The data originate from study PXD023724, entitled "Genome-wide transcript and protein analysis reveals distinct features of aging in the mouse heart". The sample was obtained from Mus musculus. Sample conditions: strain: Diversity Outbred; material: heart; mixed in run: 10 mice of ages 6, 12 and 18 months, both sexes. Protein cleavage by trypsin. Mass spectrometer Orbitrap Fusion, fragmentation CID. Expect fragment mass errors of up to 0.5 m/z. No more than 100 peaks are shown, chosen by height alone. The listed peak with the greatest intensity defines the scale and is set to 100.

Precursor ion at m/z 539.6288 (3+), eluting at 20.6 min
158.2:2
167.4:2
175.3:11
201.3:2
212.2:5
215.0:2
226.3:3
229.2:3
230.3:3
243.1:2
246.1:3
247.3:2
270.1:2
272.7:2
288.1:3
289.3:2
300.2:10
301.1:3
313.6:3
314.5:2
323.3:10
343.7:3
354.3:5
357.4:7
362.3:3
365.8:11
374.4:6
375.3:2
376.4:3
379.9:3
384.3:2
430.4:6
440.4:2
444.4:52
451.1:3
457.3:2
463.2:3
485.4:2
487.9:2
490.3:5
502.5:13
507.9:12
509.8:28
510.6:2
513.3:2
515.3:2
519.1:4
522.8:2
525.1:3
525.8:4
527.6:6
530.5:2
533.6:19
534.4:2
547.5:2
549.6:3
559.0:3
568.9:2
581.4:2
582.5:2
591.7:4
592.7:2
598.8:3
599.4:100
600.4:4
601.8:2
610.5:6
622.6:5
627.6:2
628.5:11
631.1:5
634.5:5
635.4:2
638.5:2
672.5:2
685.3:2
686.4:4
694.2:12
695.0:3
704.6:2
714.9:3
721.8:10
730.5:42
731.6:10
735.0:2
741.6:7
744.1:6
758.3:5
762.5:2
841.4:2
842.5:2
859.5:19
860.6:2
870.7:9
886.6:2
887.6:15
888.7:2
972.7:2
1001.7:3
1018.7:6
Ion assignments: 175.3 -> y1 +R, 374.4 -> y3 +QA, 502.5 -> y4 +Q, 599.4 -> y5 +P, 300.2 -> y5++, 730.5 -> y6 +M, 365.8 -> y6++, 859.5 -> y7 +E, 430.4 -> y7++, 323.3 -> b4++, 887.6 -> b6 +IE, 444.4 -> b6++, 1018.7 -> b7 +M, 509.8 -> b7++, 622.6 -> b9++ +PQ, 686.4 -> b10++ +Q, 721.8 -> b11++ +A, 628.5 -> b4-NH3, 741.6 -> b5-NH3, 375.3 -> y3 iso1, 600.4 -> y5 iso1, 731.6 -> y6 iso1, 860.6 -> y7 iso1, 888.7 -> b6 iso1
What it could be:
1) (+229.16)-RASTIEMPQQAR: 0.99
Modified residues: a TMT 6/10/11-plex tag on the N-terminus | Elemental formula: C64[13C]4H118N21[15N]O21S | Calculated mass: 1615.8667 Da | Mass error: -1.3 ppm | Explained intensity: 60% | Bond coverage: 8 of 11 | From protein: Phospholamban (Pln, P61014) | Organism: Mus musculus